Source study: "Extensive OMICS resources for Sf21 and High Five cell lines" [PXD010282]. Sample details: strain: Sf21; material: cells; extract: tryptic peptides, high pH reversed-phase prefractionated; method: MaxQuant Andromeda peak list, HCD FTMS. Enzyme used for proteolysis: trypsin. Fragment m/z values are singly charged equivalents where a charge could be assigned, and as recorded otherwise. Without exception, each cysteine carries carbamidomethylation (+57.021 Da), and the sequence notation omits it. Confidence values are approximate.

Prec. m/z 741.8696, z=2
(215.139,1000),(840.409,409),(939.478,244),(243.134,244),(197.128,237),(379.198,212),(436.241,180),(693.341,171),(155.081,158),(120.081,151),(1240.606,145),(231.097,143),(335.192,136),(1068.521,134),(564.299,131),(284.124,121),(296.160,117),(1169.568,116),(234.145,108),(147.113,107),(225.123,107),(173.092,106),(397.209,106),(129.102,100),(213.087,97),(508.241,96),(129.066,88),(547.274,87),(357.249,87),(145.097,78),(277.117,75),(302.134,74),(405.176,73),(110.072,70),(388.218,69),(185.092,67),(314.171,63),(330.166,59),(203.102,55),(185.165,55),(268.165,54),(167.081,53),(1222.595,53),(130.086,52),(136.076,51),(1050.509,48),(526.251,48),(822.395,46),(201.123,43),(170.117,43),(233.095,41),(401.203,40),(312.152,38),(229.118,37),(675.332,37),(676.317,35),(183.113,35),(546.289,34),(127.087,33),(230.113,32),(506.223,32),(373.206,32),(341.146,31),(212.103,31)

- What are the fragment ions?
  y1 +K (147.113), y2 +S (234.145), y3 +T (335.192), y4 +T (436.241), y5 +Q (564.299), y6 +E (693.341), y7 +F (840.409), y8 +V (939.478), y9 +E (1068.521), y10 +T (1169.568), y11 +A (1240.606), b2 +EI (243.134), b3 +A (314.171), y1-H2O (129.102), y1-NH3 (130.086), y5-H2O (546.289), y5-NH3 (547.274), y6-H2O (675.332), y6-NH3 (676.317), y7-H2O (822.395), y9-H2O (1050.509), y11-H2O (1222.595), b2-H2O (225.123), b3-H2O (296.160), b4-H2O (397.209), b5-H2O (526.251), a2 (215.139), internal AT-CO (145.097), internal AT-H2O (155.081), internal AT (173.092), internal TT-H2O (185.092), internal EV-CO (201.123), internal TT (203.102), internal QT-H2O (212.103), internal TE-H2O (213.087), internal EV (229.118), internal QT (230.113), internal TE (231.097), internal FE (277.117), internal ATE-H2O (284.124), internal ATE (302.134), internal TEV (330.166), internal ATEV (401.203), internal FEQ (405.176), internal FEQT (506.223), imm(F) (120.081)

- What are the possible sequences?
  EIATEVFEQTTSK, probability 99%

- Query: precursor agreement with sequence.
  The calculated value is m/z 741.8698, and the resulting error is -0.2 ppm.

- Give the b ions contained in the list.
  b2 and b3.

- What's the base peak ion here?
  m/z 215.139 represents a2, namely the first 2 residues (EI), charge 1+, minus CO.